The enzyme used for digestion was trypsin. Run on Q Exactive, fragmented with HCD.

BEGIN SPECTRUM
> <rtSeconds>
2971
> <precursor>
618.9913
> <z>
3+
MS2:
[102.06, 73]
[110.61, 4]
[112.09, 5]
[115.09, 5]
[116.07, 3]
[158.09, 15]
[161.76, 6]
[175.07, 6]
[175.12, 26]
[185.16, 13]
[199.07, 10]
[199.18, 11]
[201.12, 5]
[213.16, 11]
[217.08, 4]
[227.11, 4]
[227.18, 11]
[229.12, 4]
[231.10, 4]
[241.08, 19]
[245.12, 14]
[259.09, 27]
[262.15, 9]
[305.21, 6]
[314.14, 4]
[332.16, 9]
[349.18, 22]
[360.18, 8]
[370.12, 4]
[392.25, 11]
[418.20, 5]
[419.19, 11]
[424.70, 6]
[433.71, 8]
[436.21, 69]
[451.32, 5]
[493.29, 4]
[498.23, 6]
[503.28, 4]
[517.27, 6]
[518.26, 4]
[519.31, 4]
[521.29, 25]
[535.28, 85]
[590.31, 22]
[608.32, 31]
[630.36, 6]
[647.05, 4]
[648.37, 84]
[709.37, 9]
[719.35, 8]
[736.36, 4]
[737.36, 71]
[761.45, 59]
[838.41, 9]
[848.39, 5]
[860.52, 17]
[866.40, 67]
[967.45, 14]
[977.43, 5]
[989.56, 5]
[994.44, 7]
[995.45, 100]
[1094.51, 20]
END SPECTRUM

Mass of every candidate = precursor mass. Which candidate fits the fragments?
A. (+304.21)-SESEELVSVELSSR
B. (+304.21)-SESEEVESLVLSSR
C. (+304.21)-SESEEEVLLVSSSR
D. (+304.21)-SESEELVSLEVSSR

Final answer: C, (+304.21)-SESEEEVLLVSSSR.

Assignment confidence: high, 99%
What each peak is: [(995.45, "b6"), (535.28, "y5"), (648.37, "y6"), (102.06, "imm E"), (737.36, "b4"), (436.21, "y4"), (866.40, "b5"), (761.45, "y7"), (608.32, "b3"), (259.09, "int. EE"), (175.12, "y1"), (521.29, "b2"), (349.18, "y3"), (590.31, "b3-H2O"), (1094.51, "b7"), (241.08, "int. EE-H2O"), (860.52, "y8"), (158.09, "y1-NH3"), (245.12, "y2-NH3"), (967.45, "a6"), (185.16, "int. VL-CO"), (213.16, "int. VL"), (392.25, "b1"), (199.18, "int. LL-CO"), (419.19, "y4-NH3"), (227.18, "int. LL"), (199.07, "int. ES-H2O"), (262.15, "y2"), (838.41, "a5"), (332.16, "y3-NH3"), (709.37, "a4"), (719.35, "b4-H2O"), (305.21, "whole tag"), (517.27, "y5-H2O"), (175.07, "int. SS"), (630.36, "y6-H2O"), (989.56, "y9"), (977.43, "b6-H2O"), (112.09, "imm R-NH3"), (848.39, "b5-H2O"), (201.12, "int. EV-CO"), (418.20, "y4-H2O"), (503.28, "b2-H2O"), (518.26, "y5-NH3"), (231.10, "int. EE-CO"), (229.12, "int. EV"), (493.29, "a2"), (217.08, "int. ES")]